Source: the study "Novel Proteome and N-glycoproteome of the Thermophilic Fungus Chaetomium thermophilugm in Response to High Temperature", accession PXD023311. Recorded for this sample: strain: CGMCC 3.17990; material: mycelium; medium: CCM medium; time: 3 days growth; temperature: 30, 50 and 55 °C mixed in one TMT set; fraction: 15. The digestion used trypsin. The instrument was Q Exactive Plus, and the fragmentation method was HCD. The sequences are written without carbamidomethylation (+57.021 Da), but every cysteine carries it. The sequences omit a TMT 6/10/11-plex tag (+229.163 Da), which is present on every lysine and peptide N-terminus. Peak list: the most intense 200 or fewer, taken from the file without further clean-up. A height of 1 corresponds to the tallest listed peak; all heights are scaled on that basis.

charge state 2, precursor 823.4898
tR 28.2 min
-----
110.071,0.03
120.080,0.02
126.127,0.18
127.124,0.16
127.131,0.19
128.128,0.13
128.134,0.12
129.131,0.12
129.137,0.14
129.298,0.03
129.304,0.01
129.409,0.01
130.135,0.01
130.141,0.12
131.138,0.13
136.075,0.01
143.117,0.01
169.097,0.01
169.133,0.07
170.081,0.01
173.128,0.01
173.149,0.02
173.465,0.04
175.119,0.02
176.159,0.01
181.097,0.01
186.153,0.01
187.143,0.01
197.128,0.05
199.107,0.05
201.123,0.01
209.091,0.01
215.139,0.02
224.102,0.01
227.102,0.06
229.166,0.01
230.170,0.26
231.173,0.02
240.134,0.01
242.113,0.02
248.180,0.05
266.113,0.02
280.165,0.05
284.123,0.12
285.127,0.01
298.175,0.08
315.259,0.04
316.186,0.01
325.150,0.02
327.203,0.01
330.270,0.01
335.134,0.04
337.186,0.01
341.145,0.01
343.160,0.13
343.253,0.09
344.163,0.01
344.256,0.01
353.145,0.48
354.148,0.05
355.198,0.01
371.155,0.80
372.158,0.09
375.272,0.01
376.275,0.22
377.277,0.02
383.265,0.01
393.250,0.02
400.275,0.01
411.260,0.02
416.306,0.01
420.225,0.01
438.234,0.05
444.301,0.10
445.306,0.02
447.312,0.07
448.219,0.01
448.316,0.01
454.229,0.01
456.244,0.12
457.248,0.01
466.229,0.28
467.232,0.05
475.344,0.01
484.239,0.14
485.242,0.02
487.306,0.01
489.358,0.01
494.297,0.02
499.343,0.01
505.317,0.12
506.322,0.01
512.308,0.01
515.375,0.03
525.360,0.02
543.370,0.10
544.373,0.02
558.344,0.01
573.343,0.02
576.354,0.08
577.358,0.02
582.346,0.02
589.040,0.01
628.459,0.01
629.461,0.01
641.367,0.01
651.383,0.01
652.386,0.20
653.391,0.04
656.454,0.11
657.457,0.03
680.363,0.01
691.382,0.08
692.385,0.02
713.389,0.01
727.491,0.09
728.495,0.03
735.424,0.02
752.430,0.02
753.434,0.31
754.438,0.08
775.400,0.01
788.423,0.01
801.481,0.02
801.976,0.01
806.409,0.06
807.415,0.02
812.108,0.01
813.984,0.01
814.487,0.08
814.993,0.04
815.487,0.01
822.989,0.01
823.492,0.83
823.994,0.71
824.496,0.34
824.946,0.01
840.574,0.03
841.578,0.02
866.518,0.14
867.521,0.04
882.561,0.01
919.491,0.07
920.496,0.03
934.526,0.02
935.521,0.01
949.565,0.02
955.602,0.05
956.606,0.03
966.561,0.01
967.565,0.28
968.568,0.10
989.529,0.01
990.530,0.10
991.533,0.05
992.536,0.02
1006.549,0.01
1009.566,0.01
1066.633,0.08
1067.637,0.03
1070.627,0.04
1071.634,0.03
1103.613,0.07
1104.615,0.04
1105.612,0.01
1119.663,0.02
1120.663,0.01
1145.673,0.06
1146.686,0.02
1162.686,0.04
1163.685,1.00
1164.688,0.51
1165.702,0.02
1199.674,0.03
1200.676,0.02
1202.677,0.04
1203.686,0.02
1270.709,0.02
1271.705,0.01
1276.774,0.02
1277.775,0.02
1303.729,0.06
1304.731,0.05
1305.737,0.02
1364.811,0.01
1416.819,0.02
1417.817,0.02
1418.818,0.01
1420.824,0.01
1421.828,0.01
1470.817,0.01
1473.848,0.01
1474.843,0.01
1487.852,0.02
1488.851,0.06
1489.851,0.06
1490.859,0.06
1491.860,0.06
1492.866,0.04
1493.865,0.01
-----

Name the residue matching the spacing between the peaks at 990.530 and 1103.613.
Measured gap 113.083 versus residue mass 113.084: a match to leucine or isoleucine (L/I).

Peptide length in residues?
A total of 11 residues.

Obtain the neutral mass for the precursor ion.
1644.965 Da, the result of (m/z minus 1.00728) times 2.

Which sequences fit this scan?
LTVLALDDEAK
Assignment confidence: almost certain
Other candidates: nothing close

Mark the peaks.
tag reporter at 126.127, tag reporter at 127.124, tag reporter at 127.131, tag reporter at 128.128, tag reporter at 128.134, tag reporter at 129.131, tag reporter at 129.137, tag reporter at 130.135, tag reporter at 130.141, tag reporter at 131.138, intact tag at 230.170, intact tag isotope at 231.173, a1 at 315.259, b1 at 343.253, b1 isotope at 344.256, y1 at 376.275, y1 isotope at 377.277, a2 at 416.306, b2 at 444.301, b2 isotope at 445.306, y2 at 447.312, y2 isotope at 448.316, a3 at 515.375, b3-H2O at 525.360, b3 at 543.370, b3 isotope at 544.373, y3-H2O at 558.344, y3 at 576.354, y3 isotope at 577.358, a4 at 628.459, a4 isotope at 629.461, b4 at 656.454, b4 isotope at 657.457, y4 at 691.382, y4 isotope at 692.385, b5 at 727.491, b5 isotope at 728.495, y5 at 806.409, y5 isotope at 807.415, p-H2O++ at 814.487, p-H2O++ isotope at 814.993, p++ at 823.492, p++ isotope at 823.994, p++ 2nd isotope at 824.496, b6 at 840.574, b6 isotope at 841.578, y6 at 919.491, y6 isotope at 920.496, b7 at 955.602, b7 isotope at 956.606, y7 at 990.530, y7 isotope at 991.533, y7 2nd isotope at 992.536, b8 at 1070.627, b8 isotope at 1071.634, y8 at 1103.613, y8 isotope at 1104.615, y8 2nd isotope at 1105.612, b9 at 1199.674, b9 isotope at 1200.676, y9 at 1202.677, y9 isotope at 1203.686, b10 at 1270.709, b10 isotope at 1271.705, y10 at 1303.729, y10 isotope at 1304.731, y10 2nd isotope at 1305.737

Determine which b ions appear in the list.
b1, b2, b3, b4, b5, b6, b7, b8, b9 and b10.

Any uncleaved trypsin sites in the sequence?
It has none.

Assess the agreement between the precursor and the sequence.
Theoretical m/z 823.4925; mass error -3.2 ppm.

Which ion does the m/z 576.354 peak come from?
The ion observed at m/z 576.354 is y3. It represents the last 3 residues (EAK), charge 1+.